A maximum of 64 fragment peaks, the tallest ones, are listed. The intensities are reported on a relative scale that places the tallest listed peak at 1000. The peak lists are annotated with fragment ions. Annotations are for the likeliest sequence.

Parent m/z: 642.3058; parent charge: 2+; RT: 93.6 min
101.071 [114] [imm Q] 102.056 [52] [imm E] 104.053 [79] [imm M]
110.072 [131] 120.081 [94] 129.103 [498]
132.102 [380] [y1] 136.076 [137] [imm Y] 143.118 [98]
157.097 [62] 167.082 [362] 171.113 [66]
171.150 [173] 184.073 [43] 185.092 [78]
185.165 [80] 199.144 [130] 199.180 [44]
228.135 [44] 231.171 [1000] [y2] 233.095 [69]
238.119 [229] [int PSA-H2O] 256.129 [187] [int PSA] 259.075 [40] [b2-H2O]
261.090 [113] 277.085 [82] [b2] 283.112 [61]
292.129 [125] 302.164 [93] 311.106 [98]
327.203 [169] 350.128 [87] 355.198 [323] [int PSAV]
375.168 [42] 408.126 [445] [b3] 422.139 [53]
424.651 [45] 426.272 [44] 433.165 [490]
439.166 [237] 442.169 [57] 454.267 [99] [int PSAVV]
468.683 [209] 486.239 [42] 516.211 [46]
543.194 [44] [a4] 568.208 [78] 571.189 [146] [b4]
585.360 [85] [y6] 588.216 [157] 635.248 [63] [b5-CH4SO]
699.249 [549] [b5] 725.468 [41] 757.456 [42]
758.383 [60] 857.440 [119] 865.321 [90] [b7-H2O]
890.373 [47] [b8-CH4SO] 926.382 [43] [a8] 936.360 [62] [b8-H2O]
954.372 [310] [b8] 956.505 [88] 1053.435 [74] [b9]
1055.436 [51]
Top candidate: M[Oxidation]EMYQPSAVVL - 75% / MEM[Oxidation]YQPSAVVL - 25%
Organism: Homo sapiens | Measured neutral mass: 1282.597 Da

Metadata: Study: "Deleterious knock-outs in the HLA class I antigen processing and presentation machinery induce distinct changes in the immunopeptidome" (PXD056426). The sample was sourced from Homo sapiens. Sample details: strain: HAP1; material: cultured cells; extract: HLA class I immunopeptides (W6/32 immunoprecipitation). The peptides were analyzed without enzymatic digestion. Acquisition details: instrument Q Exactive HF, fragmentation HCD.